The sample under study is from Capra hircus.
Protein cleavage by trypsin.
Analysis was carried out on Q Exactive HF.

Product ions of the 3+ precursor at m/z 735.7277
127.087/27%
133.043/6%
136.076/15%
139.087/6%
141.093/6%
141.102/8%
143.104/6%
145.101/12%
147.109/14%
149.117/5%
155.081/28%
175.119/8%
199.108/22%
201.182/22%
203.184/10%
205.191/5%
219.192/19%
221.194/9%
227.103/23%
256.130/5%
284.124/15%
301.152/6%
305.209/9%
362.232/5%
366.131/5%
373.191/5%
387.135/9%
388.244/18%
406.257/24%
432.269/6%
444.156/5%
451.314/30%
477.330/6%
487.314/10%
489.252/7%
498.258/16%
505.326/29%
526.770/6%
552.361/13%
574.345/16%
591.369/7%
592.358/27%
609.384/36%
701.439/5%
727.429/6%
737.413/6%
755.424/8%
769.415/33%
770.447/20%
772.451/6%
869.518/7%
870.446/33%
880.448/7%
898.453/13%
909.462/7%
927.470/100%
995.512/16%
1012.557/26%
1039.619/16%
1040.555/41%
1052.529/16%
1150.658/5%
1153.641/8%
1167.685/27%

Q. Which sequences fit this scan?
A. (+304.21)-TVSYN(+0.98)GILGPEC(+57.02)GTK(+304.21), 0.99

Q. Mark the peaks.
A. 127.09 = internal GP-CO, 133.04 = imm. C(cam), 136.08 = imm. Y, 155.08 = internal GP, 199.11 = internal PE-CO, 227.10 = internal PE, 284.12 = internal GPE, 305.21 = intact tag, 406.26 = b1+, 444.16 = internal GPEC(+57.02), 451.31 = y1+, 477.33 = a2+, 487.31 = b2-H2O+, 489.25 = y6-H2O++, 498.26 = y6++, 505.33 = b2+, 526.77 = y7++, 552.36 = y2+, 574.35 = b3-H2O+, 591.37 = y3-H2O+, 592.36 = b3+, 609.38 = y3+, 727.43 = a4+, 737.41 = b4-H2O+, 755.42 = b4+, 769.42 = y4+, 870.45 = b5+, 880.45 = y5-H2O+, 898.45 = y5+, 909.46 = b6-H2O+, 927.47 = b6+, 995.51 = y6+, 1012.56 = a7+, 1040.56 = b7+, 1052.53 = y7+, 1153.64 = b8+

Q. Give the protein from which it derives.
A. Protein-glutamine gamma-glutamyltransferase 2 (A0A8C2Y3X0), residues 513 to 527 (not unique: other genes encoding it, 3).